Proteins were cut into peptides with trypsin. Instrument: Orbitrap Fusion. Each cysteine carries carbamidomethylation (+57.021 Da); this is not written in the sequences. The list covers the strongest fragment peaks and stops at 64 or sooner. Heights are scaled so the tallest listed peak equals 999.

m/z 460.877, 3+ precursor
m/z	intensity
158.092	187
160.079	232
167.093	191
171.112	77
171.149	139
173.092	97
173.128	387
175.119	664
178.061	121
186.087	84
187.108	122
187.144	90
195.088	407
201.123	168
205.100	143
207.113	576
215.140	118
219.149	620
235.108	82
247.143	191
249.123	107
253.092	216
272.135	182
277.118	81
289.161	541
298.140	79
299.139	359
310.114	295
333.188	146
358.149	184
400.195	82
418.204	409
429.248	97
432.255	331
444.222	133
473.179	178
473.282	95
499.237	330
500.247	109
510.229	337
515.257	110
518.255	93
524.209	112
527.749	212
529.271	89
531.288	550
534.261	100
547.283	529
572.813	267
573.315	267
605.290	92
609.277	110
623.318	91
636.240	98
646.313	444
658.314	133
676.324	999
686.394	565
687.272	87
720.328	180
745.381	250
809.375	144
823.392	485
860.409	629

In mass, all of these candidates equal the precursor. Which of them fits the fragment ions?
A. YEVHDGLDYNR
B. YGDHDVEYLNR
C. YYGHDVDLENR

C, namely YYGHDVDLENR. Matched ions (b and y): 3 for A, 5 for B and 11 for C.

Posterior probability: 0.99
Peak annotations: 175.119 -> y1, 289.161 -> y2, 418.204 -> y3, 531.288 -> y4, 646.313 -> y5, 745.381 -> y6, 860.409 -> y7, 499.237 -> y8^2+, 527.749 -> y9^2+, 609.277 -> y10^2+, 636.240 -> b5, 158.092 -> y1-NH3, 272.135 -> y2-NH3, 400.195 -> y3-H2O, 299.139 -> a2, 310.114 -> internal GHD, 358.149 -> internal YGH, 473.179 -> internal YGHD
Looks chimeric with: VFEDVTGR, charge 2, m/z 461.73; its peaks: 247.143 -> b2, 333.188 -> y3, 432.255 -> y4, 547.283 -> y5, 676.324 -> y6, 823.392 -> y7